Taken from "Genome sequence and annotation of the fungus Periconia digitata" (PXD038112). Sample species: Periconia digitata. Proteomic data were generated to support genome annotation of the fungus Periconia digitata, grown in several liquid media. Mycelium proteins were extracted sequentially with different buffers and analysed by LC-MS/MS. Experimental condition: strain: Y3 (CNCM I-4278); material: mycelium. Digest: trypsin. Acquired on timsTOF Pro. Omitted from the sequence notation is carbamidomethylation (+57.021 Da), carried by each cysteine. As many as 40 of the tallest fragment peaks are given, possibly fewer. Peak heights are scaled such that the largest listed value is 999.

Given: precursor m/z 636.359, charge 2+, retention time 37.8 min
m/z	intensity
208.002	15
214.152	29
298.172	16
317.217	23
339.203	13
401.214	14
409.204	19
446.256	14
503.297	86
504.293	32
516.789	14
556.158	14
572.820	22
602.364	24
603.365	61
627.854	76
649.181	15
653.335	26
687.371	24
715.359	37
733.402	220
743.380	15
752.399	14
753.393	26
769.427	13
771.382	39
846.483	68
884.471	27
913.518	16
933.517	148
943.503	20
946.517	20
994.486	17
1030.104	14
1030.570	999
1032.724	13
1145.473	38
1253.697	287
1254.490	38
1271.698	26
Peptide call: QLPSLMVWGIK
Probability: 99%
Chemical formula: C60H98N14O14S | Share of listed intensity explained: 67% | Backbone bonds with an ion: 7 of 10 | Protein: FAD/NAD(P)-binding domain-containing protein (PDIGIT_LOCUS12401, A0A9W4UP32) | Taxon: Periconia digitata | Measured neutral mass: 1270.703 Da | Specificity: one end was not made by the enzyme | Residues the ladder does not order: Q1-L2, G9-K11
Annotated peaks: 214.152 a2; 317.217 y3; 339.203 b3; 409.204 b4-17; 503.297 y4; 602.364 y5; 627.854 prec-17^2; 653.335 b6-17; 733.402 y6; 752.399 b7-17; 769.427 b7; 846.483 y7; 933.517 y8; 1030.570 y9